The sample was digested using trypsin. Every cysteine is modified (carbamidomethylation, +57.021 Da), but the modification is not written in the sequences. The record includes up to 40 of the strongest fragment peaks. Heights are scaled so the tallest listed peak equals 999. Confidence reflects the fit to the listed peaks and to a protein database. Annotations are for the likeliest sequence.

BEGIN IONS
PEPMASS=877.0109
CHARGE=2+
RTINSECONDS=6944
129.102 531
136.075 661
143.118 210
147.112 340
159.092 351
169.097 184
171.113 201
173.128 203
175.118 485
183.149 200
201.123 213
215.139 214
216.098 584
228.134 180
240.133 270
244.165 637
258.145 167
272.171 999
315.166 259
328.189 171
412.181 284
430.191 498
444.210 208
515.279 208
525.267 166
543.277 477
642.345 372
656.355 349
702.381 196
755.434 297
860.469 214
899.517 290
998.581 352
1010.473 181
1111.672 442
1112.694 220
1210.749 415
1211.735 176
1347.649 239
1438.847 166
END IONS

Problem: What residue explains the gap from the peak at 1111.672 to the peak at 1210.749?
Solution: The distance between the peaks is 99.077, which fits the residue mass of valine (V), 99.068.

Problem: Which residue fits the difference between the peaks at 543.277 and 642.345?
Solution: The separation is 99.068, consistent with valine (V) at residue mass 99.068.

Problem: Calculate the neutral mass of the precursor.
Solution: M = (m/z − 1.00728) × 2 = 1752.007 Da.

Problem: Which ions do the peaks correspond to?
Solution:
- 147.112: y1 +K
- 244.165: y2 +P
- 899.517: y9
- 998.581: y10 +V
- 1111.672: y11 +I
- 1210.749: y12 +V
- 1438.847: y14 +DI
- 216.098: b3 +SGA
- 315.166: b4 +V
- 430.191: b5 +D
- 543.277: b6 +I
- 642.345: b7 +V
- 755.434: b8 +I
- 129.102: y1-H2O
- 412.181: b5-H2O
- 525.267: b6-H2O
- 515.279: a6
- 143.118: internal AV-CO
- 171.113: internal AV
- 228.134: internal GAV
- 240.133: internal SVA-H2O
- 258.145: internal SVA
- 328.189: internal VDI

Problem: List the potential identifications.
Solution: {"SGAVDIVIVDSVAALVPK": "99%"}